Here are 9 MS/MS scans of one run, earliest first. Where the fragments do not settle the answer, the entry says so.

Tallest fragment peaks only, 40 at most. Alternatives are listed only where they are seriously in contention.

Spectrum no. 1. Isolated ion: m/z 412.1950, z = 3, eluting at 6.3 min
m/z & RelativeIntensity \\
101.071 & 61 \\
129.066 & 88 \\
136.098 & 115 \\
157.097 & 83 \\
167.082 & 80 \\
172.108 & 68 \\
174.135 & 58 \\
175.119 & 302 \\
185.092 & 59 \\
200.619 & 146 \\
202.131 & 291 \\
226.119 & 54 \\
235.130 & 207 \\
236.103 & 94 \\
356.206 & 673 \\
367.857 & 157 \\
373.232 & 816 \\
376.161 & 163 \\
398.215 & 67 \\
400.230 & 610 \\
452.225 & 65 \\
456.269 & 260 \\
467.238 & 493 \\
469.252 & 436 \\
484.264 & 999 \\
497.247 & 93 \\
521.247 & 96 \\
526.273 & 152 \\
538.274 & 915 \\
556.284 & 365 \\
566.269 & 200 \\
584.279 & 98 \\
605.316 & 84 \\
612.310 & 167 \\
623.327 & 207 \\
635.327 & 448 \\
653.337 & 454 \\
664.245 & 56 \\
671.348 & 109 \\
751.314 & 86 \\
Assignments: 101.071 Q immonium | 157.097 internal PS-CO | 167.082 internal PS-H2O | 174.135 a1 | 175.119 y1 | 185.092 internal PS | 200.619 y3(2+) | 202.131 b1 | 226.119 internal QP | 235.130 y4-H3PO4(2+) | 356.206 b3 | 376.161 y6(2+) | 400.230 y3 | 456.269 a4 | 467.238 b4-NH3 | 469.252 y4-H3PO4 | 484.264 b4 | 556.284 y5-H3PO4 | 653.337 y6-H3PO4 | 751.314 y6
Call: (itraq4)-GPGQPSS(ph)PQR (near certain, 98%)
PTMs: an iTRAQ 4-plex tag on the N-terminus and phosphorylation on S7 | Molecular formula: C45[13C]3H80N16[15N]O19P | Share of listed intensity explained: 59% | Species: Homo sapiens | Residues whose order the peaks leave open: P2-G3, P5-S7, P8-Q9

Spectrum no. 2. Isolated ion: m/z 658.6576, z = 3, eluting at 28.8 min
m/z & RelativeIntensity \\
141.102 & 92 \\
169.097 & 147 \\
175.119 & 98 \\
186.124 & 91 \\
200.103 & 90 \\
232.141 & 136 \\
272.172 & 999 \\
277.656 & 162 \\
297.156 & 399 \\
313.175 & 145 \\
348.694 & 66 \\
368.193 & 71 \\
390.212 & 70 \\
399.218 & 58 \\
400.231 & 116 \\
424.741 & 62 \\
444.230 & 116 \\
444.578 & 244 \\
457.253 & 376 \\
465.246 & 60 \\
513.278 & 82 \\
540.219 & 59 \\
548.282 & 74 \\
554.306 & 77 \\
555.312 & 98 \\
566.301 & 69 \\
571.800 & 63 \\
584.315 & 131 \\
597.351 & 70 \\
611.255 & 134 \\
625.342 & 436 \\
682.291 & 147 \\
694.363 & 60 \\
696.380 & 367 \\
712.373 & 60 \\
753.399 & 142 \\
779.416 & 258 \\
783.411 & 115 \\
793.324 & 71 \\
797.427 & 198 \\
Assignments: 141.102 internal PA-CO | 169.097 internal PA | 175.119 y1 | 200.103 internal AQ | 232.141 b1 | 272.172 y2 | 297.156 internal PAQ | 368.193 internal PAQA | 400.231 b3 | 457.253 b4 | 465.246 internal PAGPAA | 513.278 y5-H3PO4 | 540.219 y4 | 554.306 b5 | 584.315 y6-H3PO4 | 597.351 a6 | 611.255 y5 | 625.342 b6 | 682.291 y6 | 696.380 b7 | 712.373 y7-H3PO4 | 779.416 b8-H2O | 783.411 y8-H3PO4 | 793.324 y7-NH3 | 797.427 b8
Call: (itraq4)-SPAGPAATPAQAQAAST(ph)PR (very likely, 90%); or (itraq4)-SPAGPAATPAQAQAAS(ph)TPR (long shot, 10%)
Localization is not certain.
PTMs: an iTRAQ 4-plex tag on the N-terminus and phosphorylation on T17 | Molecular formula: C77[13C]3H133N25[15N]O30P | Share of listed intensity explained: 76% | Species: Homo sapiens | Residues whose order the peaks leave open: P2-A3, P9-Q13, S16-T17

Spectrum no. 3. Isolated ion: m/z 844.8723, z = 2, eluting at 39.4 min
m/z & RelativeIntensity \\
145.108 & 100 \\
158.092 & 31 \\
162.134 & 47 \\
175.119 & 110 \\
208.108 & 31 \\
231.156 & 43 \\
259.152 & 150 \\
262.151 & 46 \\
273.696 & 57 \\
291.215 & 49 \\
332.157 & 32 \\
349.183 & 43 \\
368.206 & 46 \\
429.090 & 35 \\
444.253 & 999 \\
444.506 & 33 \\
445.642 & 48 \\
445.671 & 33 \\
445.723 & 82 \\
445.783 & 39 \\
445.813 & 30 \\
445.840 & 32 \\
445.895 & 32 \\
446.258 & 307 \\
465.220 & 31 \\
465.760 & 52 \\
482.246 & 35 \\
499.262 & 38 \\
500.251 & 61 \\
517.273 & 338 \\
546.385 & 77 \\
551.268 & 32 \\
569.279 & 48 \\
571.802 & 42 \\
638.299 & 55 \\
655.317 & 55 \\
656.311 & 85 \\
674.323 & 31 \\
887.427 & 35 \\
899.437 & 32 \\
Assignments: 145.108 intact tag | 158.092 y1-NH3 | 175.119 y1 | 231.156 a1 | 259.152 b1 | 262.151 y2 | 332.157 y3-NH3 | 349.183 y3 | 482.246 b4-H2O | 499.262 y5-H2O | 517.273 y5 | 569.279 b5-H2O | 638.299 y13-H3PO4(2+) | 656.311 b6-H2O | 674.323 b6
Call: (itraq4)-NGPSSSPFSS(ph)PASSR (likely, 80%); or (itraq4)-NGPSSSPFS(ph)SPASSR (long shot, 5%); or (itraq4)-NGPSSS(ph)PFSSPASSR (long shot, 5%)
Localization is not certain.

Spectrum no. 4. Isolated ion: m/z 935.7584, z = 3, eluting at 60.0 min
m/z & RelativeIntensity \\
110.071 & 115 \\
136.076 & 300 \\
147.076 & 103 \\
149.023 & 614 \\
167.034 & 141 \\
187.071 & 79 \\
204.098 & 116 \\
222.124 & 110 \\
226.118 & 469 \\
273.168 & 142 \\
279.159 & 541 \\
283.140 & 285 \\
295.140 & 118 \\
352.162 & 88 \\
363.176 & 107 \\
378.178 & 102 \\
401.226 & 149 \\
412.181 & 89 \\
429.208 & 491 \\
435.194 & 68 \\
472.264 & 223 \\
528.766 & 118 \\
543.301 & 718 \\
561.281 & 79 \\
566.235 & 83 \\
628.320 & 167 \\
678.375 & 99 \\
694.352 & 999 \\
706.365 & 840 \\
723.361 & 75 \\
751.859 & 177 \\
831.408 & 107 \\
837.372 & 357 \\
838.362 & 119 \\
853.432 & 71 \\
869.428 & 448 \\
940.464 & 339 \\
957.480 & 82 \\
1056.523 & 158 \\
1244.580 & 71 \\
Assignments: 110.071 H immonium | 136.076 Y immonium | 147.076 y1 | 187.071 y2-NH3 | 204.098 y2 | 226.118 internal PQ | 273.168 b1 | 283.140 internal PQG | 363.176 internal PQH | 401.226 b2 | 412.181 y4-NH3 | 429.208 y4 | 472.264 b3 | 528.766 y10(2+) | 543.301 b4 | 628.320 internal PQHPPA | 678.375 a5 | 694.352 y7 | 706.365 b5 | 831.408 y8 | 869.428 b6 | 940.464 b7 | 1056.523 y10 | 1244.580 y12
Call: (itraq4)-QQAAYYAQTS(ph)PQGMPQHPPAPQGQ (likely, 75%); or (itraq4)-QQAAYYAQT(ph)SPQGMPQHPPAPQGQ (long shot, 20%)
Localization is not certain.
Species: Homo sapiens

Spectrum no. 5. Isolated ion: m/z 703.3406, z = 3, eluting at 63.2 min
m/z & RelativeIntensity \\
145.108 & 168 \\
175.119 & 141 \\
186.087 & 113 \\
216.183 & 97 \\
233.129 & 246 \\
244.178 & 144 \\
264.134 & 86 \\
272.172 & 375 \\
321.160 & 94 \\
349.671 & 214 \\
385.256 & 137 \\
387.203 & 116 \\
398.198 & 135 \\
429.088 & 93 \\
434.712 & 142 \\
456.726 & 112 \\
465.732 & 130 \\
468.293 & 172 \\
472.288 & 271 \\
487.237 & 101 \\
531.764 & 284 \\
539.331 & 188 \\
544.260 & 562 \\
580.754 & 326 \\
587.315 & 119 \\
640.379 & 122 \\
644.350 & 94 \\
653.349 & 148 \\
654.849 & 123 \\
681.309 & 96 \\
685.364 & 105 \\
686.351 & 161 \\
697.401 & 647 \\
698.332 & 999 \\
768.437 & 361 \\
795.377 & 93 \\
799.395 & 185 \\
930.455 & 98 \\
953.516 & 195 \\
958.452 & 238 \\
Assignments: 145.108 intact tag | 175.119 y1 | 186.087 internal GQ | 272.172 y2 | 385.256 y3 | 398.198 y7(2+) | 468.293 y4-H3PO4 | 487.237 b4 | 539.331 y5-H3PO4 | 544.260 b5 | 640.379 y6-H3PO4 | 681.309 b7-NH3 | 685.364 y14-H3PO4(2+) | 697.401 y7-H3PO4 | 698.332 b7 | 768.437 y8-H3PO4 | 795.377 b8 | 930.455 a9 | 953.516 y10-H3PO4 | 958.452 b9
Call: (itraq4)-NGNGGPGPYVGQAGTAT(ph)LPR (near certain, 98%)
PTMs: an iTRAQ 4-plex tag on the N-terminus and phosphorylation on T17 | Molecular formula: C84[13C]3H139N27[15N]O31P | Share of listed intensity explained: 61% | Species: Homo sapiens | Residues whose order the peaks leave open: N1-G4, P6-G7, V10-A13, G14-T17

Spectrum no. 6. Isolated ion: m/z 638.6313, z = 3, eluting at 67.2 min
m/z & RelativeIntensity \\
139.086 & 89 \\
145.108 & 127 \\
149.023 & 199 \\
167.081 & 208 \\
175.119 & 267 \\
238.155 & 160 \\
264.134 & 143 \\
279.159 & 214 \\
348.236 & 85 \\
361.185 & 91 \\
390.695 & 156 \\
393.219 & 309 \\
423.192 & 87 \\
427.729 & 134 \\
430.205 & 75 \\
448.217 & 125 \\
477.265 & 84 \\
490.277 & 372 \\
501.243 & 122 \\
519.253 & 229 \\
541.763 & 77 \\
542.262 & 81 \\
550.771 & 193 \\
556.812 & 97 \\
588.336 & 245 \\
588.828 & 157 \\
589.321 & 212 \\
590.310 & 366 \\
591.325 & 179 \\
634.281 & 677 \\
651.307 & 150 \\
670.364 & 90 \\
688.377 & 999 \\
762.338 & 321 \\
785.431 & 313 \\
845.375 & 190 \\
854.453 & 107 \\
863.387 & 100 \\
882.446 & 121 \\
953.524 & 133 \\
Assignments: 145.108 intact tag | 175.119 y1 | 361.185 b2 | 393.219 internal PPTP | 427.729 y8-H3PO4(2+) | 430.205 b3-H2O | 448.217 b3 | 477.265 y9-H3PO4(2+) | 490.277 y4 | 501.243 b4-H2O | 519.253 b4 | 591.325 y5 | 634.281 b5 | 670.364 y6-H2O | 688.377 y6 | 762.338 b6 | 785.431 y7 | 845.375 b7-H2O | 854.453 y8-H3PO4 | 863.387 b7 | 953.524 y9-H3PO4
Call: (itraq4)-SESADQTVS(ph)PPTPFAR (near certain, 99%)
PTMs: an iTRAQ 4-plex tag on the N-terminus and phosphorylation on S9 | Molecular formula: C76[13C]3H125N21[15N]O31P | Share of listed intensity explained: 62% | Species: Homo sapiens | Residues whose order the peaks leave open: S1-E2, V8-S9, P13-A15

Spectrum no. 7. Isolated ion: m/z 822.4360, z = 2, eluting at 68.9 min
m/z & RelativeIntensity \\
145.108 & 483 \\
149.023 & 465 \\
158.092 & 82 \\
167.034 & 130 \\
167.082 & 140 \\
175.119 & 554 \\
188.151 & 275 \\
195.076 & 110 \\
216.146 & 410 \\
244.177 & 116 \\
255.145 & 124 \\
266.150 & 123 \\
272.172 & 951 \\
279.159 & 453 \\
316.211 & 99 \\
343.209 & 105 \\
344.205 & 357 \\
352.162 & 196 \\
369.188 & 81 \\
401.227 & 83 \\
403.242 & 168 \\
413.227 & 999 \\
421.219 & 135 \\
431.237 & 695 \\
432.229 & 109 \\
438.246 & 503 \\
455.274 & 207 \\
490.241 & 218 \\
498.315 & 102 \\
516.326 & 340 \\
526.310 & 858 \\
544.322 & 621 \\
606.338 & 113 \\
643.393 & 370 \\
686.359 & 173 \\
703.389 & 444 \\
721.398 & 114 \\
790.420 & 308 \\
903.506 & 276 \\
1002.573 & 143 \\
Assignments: 145.108 intact tag | 158.092 y1-NH3 | 175.119 y1 | 188.151 a1 | 216.146 b1 | 255.145 y2-NH3 | 266.150 internal PPA | 272.172 y2 | 316.211 a2 | 344.205 b2 | 403.242 a3 | 413.227 b3-H2O | 431.237 b3 | 438.246 y4-H3PO4 | 516.326 a4 | 526.310 b4-H2O | 544.322 b4 | 606.338 y6-H3PO4 | 643.393 b5 | 703.389 y7-H3PO4 | 790.420 y8-H3PO4 | 903.506 y9-H3PO4 | 1002.573 y10-H3PO4
Call: (itraq4)-AQSLVISPPAPS(ph)PR (likely, 80%); or (itraq4)-AQSLVIS(ph)PPAPSPR (long shot, 15%)
Localization is not certain.
Species: Homo sapiens

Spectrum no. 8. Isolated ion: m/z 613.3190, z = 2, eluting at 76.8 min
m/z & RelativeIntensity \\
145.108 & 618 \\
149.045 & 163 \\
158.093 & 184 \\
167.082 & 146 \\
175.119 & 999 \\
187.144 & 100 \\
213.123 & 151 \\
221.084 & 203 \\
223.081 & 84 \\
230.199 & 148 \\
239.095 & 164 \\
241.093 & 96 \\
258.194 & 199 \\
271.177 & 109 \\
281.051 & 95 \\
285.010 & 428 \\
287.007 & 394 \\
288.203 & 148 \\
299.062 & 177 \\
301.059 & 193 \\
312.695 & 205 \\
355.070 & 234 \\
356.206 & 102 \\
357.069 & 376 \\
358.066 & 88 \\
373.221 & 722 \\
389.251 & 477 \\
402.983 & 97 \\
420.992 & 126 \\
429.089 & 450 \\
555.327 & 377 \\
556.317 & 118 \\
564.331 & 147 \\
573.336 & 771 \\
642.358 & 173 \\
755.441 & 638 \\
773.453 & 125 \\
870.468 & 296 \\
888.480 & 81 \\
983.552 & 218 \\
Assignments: 145.108 intact tag | 158.093 y1-NH3 | 175.119 y1 | 230.199 a1 | 258.194 b1 | 271.177 y2-NH3 | 288.203 y2 | 373.221 b2 | 389.251 y3 | 555.327 b4-H3PO4 | 564.331 parent-H3PO4(2+) | 573.336 y5 | 642.358 y6-H3PO4 | 755.441 y7-H3PO4 | 870.468 y8-H3PO4
Call: (itraq4)-IDIS(ph)PSTLR (very likely, 90%)
PTMs: an iTRAQ 4-plex tag on the N-terminus and phosphorylation on S4 | Molecular formula: C47[13C]3H89N13[15N]O19P | Share of listed intensity explained: 57% | Species: Homo sapiens | Residues whose order the peaks leave open: I3-S4, P5-S6

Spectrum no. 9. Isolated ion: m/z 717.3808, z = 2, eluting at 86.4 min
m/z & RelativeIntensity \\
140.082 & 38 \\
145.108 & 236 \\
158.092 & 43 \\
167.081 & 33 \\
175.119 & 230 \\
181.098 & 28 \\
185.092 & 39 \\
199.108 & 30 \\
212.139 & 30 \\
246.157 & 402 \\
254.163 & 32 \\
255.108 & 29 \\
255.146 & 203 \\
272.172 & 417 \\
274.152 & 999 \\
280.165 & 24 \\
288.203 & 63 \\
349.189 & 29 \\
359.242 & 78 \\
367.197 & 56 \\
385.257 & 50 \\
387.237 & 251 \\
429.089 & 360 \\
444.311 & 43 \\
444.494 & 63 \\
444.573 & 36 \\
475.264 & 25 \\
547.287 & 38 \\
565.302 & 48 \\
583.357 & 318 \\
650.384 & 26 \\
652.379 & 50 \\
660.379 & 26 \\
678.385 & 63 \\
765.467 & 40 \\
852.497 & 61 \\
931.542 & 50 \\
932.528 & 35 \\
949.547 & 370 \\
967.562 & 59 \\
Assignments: 145.108 intact tag | 158.092 y1-NH3 | 167.081 internal PS-H2O | 175.119 y1 | 181.098 internal PT-H2O | 185.092 internal PS | 199.108 internal PT | 246.157 a1 | 254.163 y2-H2O | 255.146 y2-NH3 | 272.172 y2 | 274.152 b1 | 359.242 a2 | 385.257 y3 | 387.237 b2 | 583.357 y5 | 652.379 y6-H3PO4 | 765.467 y7-H3PO4 | 852.497 y8-H3PO4 | 949.547 y9-H3PO4
Call: (itraq4)-EIPSLS(ph)PTIPR (very likely, 90%); or (itraq4)-EIPS(ph)LSPTIPR (long shot, 5%)
Localization is not certain.
PTMs: an iTRAQ 4-plex tag on the N-terminus and phosphorylation on S6 | Molecular formula: C58[13C]3H105N15[15N]O21P | Share of listed intensity explained: 77% | Species: Homo sapiens | Residues whose order the peaks leave open: P3-S6, P7-T8

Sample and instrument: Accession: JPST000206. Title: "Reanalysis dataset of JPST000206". Material from Homo sapiens was analysed. Experimental condition: strain: HCT116; material: cells; extract: IMAC phosphopeptide enrichment; itraq mix: metastatic clone (116, 117) and non-metastatic parent clone (114, 115). Proteins were cut into peptides with trypsin. Instrument for these spectra: LTQ Orbitrap Velos.